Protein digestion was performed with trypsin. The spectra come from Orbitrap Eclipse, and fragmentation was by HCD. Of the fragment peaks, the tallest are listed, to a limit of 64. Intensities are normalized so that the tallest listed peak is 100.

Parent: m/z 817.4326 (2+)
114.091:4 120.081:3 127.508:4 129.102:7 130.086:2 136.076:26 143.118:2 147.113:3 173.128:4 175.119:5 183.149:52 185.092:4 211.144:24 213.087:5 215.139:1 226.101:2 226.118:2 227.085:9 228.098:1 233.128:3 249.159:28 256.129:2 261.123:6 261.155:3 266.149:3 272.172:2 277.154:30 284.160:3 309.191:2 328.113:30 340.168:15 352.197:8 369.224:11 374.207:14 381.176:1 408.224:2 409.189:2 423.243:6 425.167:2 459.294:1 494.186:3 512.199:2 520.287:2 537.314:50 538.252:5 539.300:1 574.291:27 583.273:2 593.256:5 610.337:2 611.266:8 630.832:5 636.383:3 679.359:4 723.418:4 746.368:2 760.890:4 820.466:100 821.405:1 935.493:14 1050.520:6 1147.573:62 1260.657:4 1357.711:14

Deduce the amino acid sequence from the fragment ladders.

Neutral mass 1632.851 Da (precursor m/z 817.4326, 2+).

y ions in order from the C-terminus, measured from water plus a proton (19.018):
y1 175.119: +156.101 = R
y2 272.172: +97.053 = P
y3 369.224: +97.052 = P
y5 537.314: +168.090 = a gap, perhaps A + P
y6 636.383: +99.069 = V
y7 723.418: +87.035 = S
y8 820.466: +97.048 = P
y9 935.493: +115.027 = D
y10 1050.520: +115.027 = D
y11 1147.573: +97.053 = P
y12 1260.657: +113.084 = L/I
y13 1357.711: +97.054 = P
The gap from the last y ion to the whole peptide (MH+) is 276.15, which corresponds to a gap, perhaps L/I + Y

From the N-terminus, the b series, with one proton (1.007) as its origin:
b2 277.154: +276.147 = a gap, perhaps L/I + Y
b3 374.207: +97.053 = P

Sequence with mass gaps: [276.147]PLPDDPSV[168.090]PPR. I and L are not distinguished.

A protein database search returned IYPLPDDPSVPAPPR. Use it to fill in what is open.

IY accounts for the 276.147 gap (calc. 276.147).
PA accounts for the 168.090 gap (calc. 168.090).
Total: 1632.851 Da calculated, 1632.851 Da from the precursor.

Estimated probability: 99%
Peak annotations: y8 = 820.47, y11 = 1147.57, int PL-CO = 183.15, y5 = 537.31, b2 = 277.15, int PDD = 328.11, a2 = 249.16, y11^2 = 574.29, Y immonium = 136.08, int PL = 211.14, y9 = 935.49, b3 = 374.21, y13 = 1357.71, y3 = 369.22, y3-NH3 = 352.20, int PDDPSV = 611.27, y10 = 1050.52, int YP = 261.12, int PD = 213.09, y1 = 175.12, int PLPDD = 538.25, y12^2 = 630.83, int PS = 185.09, y12 = 1260.66, y7 = 723.42, y14^2 = 760.89, y13^2 = 679.36, int PAP = 266.15, int YP-CO = 233.13, y6 = 636.38, int PSV = 284.16, int PDDP = 425.17, int PDDPS = 512.20, y5-NH3 = 520.29, y2 = 272.17